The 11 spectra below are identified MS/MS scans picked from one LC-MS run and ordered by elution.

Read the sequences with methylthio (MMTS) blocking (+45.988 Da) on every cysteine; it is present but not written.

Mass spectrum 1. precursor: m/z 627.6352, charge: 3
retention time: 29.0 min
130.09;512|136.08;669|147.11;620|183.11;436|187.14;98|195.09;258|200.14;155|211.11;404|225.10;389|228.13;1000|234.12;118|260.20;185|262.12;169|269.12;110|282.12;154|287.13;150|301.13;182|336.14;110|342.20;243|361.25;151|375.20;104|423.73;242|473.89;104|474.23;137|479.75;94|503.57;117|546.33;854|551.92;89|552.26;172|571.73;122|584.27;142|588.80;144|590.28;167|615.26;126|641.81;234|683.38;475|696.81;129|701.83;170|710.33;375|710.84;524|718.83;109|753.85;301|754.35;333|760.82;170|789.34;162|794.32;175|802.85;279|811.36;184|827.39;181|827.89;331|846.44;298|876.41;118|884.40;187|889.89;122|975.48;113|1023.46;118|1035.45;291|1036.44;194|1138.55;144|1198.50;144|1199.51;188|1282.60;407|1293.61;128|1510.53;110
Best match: LNFSHGSYEYHGQTIK
Confidence: 99%
PTMs: none
Theoretical neutral mass: 1879.8853 Da
Precursor mass error: -0.8 ppm
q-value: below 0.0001
Protein's organism: Diaphorina citri
Observed mass: 1879.884 Da
Assigned peaks:
mz,ion
130.09,y1-NH3
136.08,immonium Y
147.11,y1
195.09,int(HG)
200.14,a2
211.11,b2-NH3
225.10,int(SH)
228.13,b2
234.12,int(NF-CO)
260.20,y2
262.12,int(NF)
269.12,int(GQT-H2O)
282.12,int(SHG)
287.13,int(GQT)
301.13,int(YH)
342.20,y6(2+)
361.25,y3
375.20,b3
423.73,y7(2+)
546.33,y5
551.92,y14(3+)
552.26,y14(3+) iso1
641.81,y11(2+)
683.38,y6
696.81,b12(2+)
701.83,y12-NH3(2+)
710.33,y12(2+)
753.85,y13(2+)
754.35,y13(2+) iso1
760.82,b13(2+)
802.85,b14-NH3(2+)
811.36,b14(2+)
827.39,y14(2+)
827.89,y14(2+) iso1
846.44,y7
884.40,y15(2+)
975.48,y8
1035.45,b9
1138.55,y9
1198.50,b10
1199.51,b10 iso1
1282.60,y11

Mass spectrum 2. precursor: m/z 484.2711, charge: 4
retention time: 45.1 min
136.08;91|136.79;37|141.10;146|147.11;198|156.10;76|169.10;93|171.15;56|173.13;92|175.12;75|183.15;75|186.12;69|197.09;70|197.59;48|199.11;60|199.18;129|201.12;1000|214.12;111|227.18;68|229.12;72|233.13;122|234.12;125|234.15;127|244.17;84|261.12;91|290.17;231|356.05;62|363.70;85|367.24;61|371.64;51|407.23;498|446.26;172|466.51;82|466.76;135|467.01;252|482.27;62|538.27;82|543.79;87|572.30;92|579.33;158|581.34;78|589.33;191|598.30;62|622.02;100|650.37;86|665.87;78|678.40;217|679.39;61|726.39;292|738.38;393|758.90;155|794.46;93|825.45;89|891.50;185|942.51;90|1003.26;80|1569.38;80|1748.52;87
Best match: APIRPDVVNFVHQNLSK
Confidence: 99%
PTMs: none
Theoretical neutral mass: 1933.0534 Da
Precursor mass error: +1.0 ppm
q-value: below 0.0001
Protein's organism: Diaphorina citri
Observed mass: 1933.055 Da
Assigned peaks:
mz,ion
141.10,a2
147.11,y1
169.10,b2
234.15,y2
363.70,y6(2+)
466.51,y16(4+)
466.76,y16(4+) iso1
467.01,y16(4+) iso2
543.79,y9(2+)
572.30,y5-NH3
589.33,y5
650.37,b6
726.39,y6
825.45,y7

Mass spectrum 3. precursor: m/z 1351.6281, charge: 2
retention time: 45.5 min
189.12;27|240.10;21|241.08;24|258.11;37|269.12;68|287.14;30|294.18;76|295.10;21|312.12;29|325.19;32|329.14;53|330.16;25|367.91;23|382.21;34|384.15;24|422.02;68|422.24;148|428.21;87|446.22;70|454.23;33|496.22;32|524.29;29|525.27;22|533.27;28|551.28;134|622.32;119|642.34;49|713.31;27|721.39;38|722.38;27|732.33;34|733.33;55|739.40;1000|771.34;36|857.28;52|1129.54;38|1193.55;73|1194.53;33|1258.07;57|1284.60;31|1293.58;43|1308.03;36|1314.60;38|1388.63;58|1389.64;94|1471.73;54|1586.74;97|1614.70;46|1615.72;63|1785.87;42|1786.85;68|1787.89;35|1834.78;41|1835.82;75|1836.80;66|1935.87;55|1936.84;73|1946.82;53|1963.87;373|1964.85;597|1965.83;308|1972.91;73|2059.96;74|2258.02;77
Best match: GGATIDESGETVDRPEGYEPPVQEAV
Confidence: 90%
PTMs: none
Theoretical neutral mass: 2701.2355 Da
Precursor mass error: +2.3 ppm
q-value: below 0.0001
Protein's organism: Diaphorina citri
Observed mass: 2701.242 Da
Assigned peaks:
mz,ion
189.12,y2
269.12,b4-H2O
287.14,b4
294.18,int(PPV)
325.19,int(PVQ)
329.14,int(QEA)
382.21,b5-H2O
422.24,int(PPVQ)
428.21,y4-H2O
446.22,y4
454.23,int(PVQE)
525.27,int(PVQEA)
551.28,int(PPVQE)
622.32,int(PPVQEA)
642.34,y6
713.31,b8-H2O
721.39,y7-H2O
722.38,y7-NH3
739.40,y7
1284.60,b25-NH3(2+)
1314.60,y12
1388.63,b14
1389.64,b14 iso1
1614.70,b16
1615.72,b16 iso1
1785.87,y16
1834.78,b18
1946.82,b19-NH3
1963.87,b19

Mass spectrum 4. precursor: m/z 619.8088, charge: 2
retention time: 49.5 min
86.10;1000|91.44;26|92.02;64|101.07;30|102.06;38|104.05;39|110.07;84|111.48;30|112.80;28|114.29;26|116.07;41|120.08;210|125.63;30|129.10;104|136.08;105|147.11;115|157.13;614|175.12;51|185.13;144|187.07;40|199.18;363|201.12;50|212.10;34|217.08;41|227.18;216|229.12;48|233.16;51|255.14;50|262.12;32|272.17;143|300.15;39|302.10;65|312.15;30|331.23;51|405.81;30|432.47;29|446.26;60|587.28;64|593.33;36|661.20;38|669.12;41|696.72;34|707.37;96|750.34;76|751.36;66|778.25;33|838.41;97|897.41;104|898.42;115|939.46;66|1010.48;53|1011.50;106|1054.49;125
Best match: ALDTMNFDALK
Confidence: 99%
PTMs: none
Theoretical neutral mass: 1237.6013 Da
Precursor mass error: +1.4 ppm
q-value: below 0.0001
Protein's organism: Diaphorina citri
Observed mass: 1237.603 Da
Assigned peaks:
mz,ion
86.10,immonium L/I
104.05,immonium M
120.08,immonium F
129.10,y1-H2O
147.11,y1
157.13,a2
185.13,b2
187.07,int(DA)
201.12,int(LD-CO)
217.08,int(DT)
229.12,int(LD)
262.12,int(NF)
300.15,b3
331.23,y3
446.26,y4
593.33,y5
707.37,y6
838.41,y7
939.46,y8
1054.49,y9

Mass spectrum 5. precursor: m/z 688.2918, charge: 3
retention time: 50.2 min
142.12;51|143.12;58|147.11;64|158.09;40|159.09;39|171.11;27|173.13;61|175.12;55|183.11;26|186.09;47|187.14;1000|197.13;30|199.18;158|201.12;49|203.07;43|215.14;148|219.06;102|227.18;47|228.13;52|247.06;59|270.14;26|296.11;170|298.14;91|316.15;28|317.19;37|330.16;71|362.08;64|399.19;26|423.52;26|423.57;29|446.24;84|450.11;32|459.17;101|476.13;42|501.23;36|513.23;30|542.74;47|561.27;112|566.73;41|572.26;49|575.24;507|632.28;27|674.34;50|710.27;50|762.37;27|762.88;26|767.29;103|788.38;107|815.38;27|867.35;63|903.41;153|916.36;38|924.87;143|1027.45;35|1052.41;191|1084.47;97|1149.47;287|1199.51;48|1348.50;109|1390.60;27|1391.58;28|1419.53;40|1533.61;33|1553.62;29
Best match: TLDSINACDGPDKDIYCK
Confidence: 99%
PTMs: only the fixed ones
Theoretical neutral mass: 2061.8516 Da
Precursor mass error: +1.0 ppm
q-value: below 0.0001
Protein's organism: Diaphorina citri
Observed mass: 2061.854 Da
Assigned peaks:
mz,ion
147.11,y1
158.09,int(NA-CO)
173.13,int(SI-CO)
183.11,int(SI-H2O)
186.09,int(NA)
187.14,a2
197.13,b2-H2O
201.12,int(SI)
203.07,int(DS)
215.14,b2
228.13,int(IN)
296.11,y2
298.14,int(LDS-H2O)
316.15,int(LDS)
330.16,b3
399.19,b4-H2O
450.11,int(NACD)
459.17,y3
542.74,y9(2+)
572.26,y4
710.27,y12(2+)
767.29,y13(2+)
815.38,y6
867.35,y15(2+)
916.36,y16-NH3(2+)
924.87,y16(2+)
1027.45,y8
1084.47,y9
1199.51,y10
1348.50,y11
1419.53,y12
Likely co-fragmented peptide: ILPCDNLDEAAR (2+, m/z 688.32): y1 175.12, b2 227.18, y3 317.19, y4 446.24, y6 674.34, y8 903.41, y9 1052.41, y10 1149.47

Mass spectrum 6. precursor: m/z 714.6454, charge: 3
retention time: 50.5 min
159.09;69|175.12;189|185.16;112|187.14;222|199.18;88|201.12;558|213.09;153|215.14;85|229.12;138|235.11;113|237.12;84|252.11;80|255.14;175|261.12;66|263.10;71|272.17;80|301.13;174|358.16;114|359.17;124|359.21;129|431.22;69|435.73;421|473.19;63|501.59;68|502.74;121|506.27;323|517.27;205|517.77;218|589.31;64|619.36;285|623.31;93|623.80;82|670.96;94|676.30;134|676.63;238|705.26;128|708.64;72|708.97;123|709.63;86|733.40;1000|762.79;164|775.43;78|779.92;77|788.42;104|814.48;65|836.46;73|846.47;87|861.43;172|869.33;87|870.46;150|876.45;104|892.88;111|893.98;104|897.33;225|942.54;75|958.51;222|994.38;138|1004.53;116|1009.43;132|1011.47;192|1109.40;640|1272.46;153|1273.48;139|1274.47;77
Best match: DSRPYCEPDYHNLFSPR
Confidence: 99%
PTMs: only the fixed ones
Theoretical neutral mass: 2140.9095 Da
Precursor mass error: +2.3 ppm
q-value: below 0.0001
Observed mass: 2140.914 Da
Assigned peaks:
mz,ion
175.12,y1
213.09,int(PD)
235.11,int(FS)
252.11,int(HN)
255.14,y2-NH3
261.12,int(PY)
272.17,y2
301.13,int(YH)
359.17,b3
359.21,y3
435.73,y7(2+)
506.27,y4
517.27,y8(2+)
517.77,y8(2+) iso1
619.36,y5
623.31,y10(2+)
676.30,y16(3+)
676.63,y16(3+) iso1
705.26,b11(2+)
708.64,precursor-H2O(3+)
708.97,precursor-NH3(3+)
733.40,y6
869.33,a7
870.46,y7
897.33,b7
994.38,b8
1109.40,b9
1272.46,b10

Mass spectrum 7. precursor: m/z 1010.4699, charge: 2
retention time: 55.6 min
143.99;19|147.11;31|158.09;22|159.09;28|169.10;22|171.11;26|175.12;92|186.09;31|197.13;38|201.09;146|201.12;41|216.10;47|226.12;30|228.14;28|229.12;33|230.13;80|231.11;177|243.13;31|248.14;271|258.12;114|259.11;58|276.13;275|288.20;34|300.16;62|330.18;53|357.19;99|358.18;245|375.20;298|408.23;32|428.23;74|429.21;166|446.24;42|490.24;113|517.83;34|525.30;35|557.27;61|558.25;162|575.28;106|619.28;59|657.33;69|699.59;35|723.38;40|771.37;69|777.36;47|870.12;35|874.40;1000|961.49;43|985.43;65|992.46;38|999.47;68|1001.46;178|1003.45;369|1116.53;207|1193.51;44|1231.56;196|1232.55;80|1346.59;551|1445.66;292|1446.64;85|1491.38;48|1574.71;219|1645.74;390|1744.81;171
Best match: QFVAEVDDIEPGTEWER
Confidence: 99%
PTMs: none
Theoretical neutral mass: 2018.9222 Da
Precursor mass error: +1.5 ppm
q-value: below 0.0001
Observed mass: 2018.925 Da
Assigned peaks:
mz,ion
158.09,y1-NH3
159.09,immonium W
171.11,int(VA)
175.12,y1
201.09,int(AE)
201.12,int(EV-CO)
229.12,int(EV)
243.13,int(IE)
248.14,a2
258.12,b2-H2O
259.11,b2-NH3
276.13,b2
300.16,int(VAE)
357.19,b3-H2O
358.18,b3-NH3
375.20,b3
428.23,b4-H2O
429.21,b4-NH3
446.24,b4
490.24,y3
557.27,b5-H2O
558.25,b5-NH3
575.28,b5
619.28,y4
657.33,b6-NH3
771.37,b7-H2O
777.36,y6
874.40,y7
985.43,y8-H2O
999.47,b9-H2O
1001.46,precursor-H2O(2+)
1003.45,y8
1116.53,y9
1231.56,y10
1346.59,y11
1445.66,y12
1574.71,y13
1645.74,y14
1744.81,y15

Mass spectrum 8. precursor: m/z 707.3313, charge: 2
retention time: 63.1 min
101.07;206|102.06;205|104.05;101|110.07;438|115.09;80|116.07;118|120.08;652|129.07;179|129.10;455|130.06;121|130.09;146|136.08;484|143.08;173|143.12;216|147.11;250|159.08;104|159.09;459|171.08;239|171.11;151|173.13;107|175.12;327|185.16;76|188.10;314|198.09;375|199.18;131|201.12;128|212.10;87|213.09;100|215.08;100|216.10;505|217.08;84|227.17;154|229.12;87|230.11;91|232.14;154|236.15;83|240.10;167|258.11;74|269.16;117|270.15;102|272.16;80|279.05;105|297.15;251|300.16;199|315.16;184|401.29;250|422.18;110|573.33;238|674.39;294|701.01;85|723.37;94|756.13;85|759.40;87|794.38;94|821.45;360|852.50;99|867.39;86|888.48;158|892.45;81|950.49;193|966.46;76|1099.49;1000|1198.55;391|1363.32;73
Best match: NTVCEFTGDILR
Confidence: 99%
PTMs: only the fixed ones
Theoretical neutral mass: 1412.6428 Da
Precursor mass error: +3.7 ppm
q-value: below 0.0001
Protein's organism: Diaphorina citri
Observed mass: 1412.648 Da
Assigned peaks:
mz,ion
102.06,immonium E
120.08,immonium F
173.13,int(TV-CO)
175.12,y1
188.10,a2
198.09,b2-H2O
199.18,int(IL-CO)
201.12,int(TV)
216.10,b2
227.17,int(IL)
229.12,int(DI)
279.05,int(CE)
297.15,b3-H2O
315.16,b3
401.29,y3
573.33,y5
674.39,y6
821.45,y7
950.49,y8
1099.49,y9
1198.55,y10

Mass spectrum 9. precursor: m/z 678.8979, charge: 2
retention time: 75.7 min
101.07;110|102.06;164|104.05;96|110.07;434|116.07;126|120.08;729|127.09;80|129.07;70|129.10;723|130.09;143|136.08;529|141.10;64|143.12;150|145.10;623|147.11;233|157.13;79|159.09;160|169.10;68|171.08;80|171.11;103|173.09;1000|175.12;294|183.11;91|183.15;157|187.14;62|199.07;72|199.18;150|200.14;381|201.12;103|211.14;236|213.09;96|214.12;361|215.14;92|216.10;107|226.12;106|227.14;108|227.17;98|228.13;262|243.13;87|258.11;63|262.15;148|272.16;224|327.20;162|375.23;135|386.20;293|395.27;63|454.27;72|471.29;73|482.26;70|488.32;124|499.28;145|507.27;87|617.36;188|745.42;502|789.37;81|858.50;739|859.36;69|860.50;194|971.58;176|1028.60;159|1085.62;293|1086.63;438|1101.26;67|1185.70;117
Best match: TAVNIIQEILSR
Confidence: 99%
PTMs: none
Theoretical neutral mass: 1355.7773 Da
Precursor mass error: +2.9 ppm
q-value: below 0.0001
Protein's organism: Diaphorina citri
Observed mass: 1355.781 Da
Assigned peaks:
mz,ion
101.07,immonium Q
102.06,immonium E
145.10,a2
173.09,b2
175.12,y1
262.15,y2
272.16,b3
327.20,int(VNI)
375.23,y3
386.20,b4
471.29,y4-NH3
482.26,b5-NH3
488.32,y4
499.28,b5
617.36,y5
745.42,y6
858.50,y7
971.58,y8
1085.62,y9

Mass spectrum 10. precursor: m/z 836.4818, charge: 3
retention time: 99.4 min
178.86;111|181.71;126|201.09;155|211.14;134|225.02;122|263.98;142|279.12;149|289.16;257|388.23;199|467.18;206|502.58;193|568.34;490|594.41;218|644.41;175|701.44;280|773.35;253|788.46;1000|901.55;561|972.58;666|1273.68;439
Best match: RKPLVILAEDVDGEALSTLVVNR
Confidence: 90%
PTMs: none
Theoretical neutral mass: 2506.4119 Da
Precursor mass error: +4.7 ppm
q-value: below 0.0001
Observed mass: 2506.424 Da
Assigned peaks:
mz,ion
201.09,int(AE)
211.14,int(PL)
289.16,y2
388.23,y3
568.34,b10(2+)
594.41,b5
701.44,y6
788.46,y7
901.55,y8
972.58,y9
1273.68,y12

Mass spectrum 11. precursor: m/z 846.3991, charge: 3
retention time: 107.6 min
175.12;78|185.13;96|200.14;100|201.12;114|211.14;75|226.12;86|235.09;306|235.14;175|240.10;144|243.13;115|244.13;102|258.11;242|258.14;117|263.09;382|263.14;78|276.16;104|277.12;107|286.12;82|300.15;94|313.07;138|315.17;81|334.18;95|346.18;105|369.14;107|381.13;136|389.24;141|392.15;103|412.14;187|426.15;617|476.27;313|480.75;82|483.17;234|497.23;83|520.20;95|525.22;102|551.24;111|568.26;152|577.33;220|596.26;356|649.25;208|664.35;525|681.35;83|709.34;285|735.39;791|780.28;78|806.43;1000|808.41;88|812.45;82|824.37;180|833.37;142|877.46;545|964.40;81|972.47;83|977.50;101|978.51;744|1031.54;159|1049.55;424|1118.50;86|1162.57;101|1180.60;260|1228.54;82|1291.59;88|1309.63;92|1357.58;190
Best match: LCYVALDFEQEMATAAASTSLEK
Confidence: 90%
PTMs: only the fixed ones
Theoretical neutral mass: 2536.1535 Da
Precursor mass error: +8.6 ppm
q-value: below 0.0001
Observed mass: 2536.175 Da
Assigned peaks:
mz,ion
185.13,int(AL)
201.12,int(SL)
226.12,int(ATA-H2O)
235.09,a2
235.14,int(YV-CO)
240.10,int(EQ-H2O)
243.13,int(LE)
244.13,int(ATA)
258.11,int(EQ)
258.14,y2-H2O
263.09,b2
263.14,int(YV)
276.16,y2
277.12,int(FE)
300.15,int(ALD)
313.07,int(CY)
315.17,int(ATAA)
334.18,int(YVA)
389.24,y3
392.15,int(DFE)
412.14,int(CYV)
426.15,b3
476.27,y4
480.75,y10-H2O(2+)
483.17,int(CYVA)
497.23,a4
520.20,int(DFEQ)
525.22,b4
568.26,a5
577.33,y5
596.26,b5
664.35,y6
681.35,a6
709.34,b6
735.39,y7
806.43,y8
824.37,b7
877.46,y9
978.51,y10
1031.54,y11-H2O
1049.55,y11
1162.57,y12-H2O
1180.60,y12
1228.54,b10
1309.63,y13
1357.58,b11

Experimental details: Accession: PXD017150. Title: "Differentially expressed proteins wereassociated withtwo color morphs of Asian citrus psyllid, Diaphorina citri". The sample comes from Diaphorina citri. The study compares protein profiles of blue and non-blue (gray and yellow) color morphs of the Asian citrus psyllid, which differ in flight capacity and in how efficiently they transmit the Huanglongbing-associated bacterium. It also asks how infection with that bacterium changes the abundance of immunity-related proteins in each morph. Digestion enzyme: trypsin. Instrument used: Q Exactive.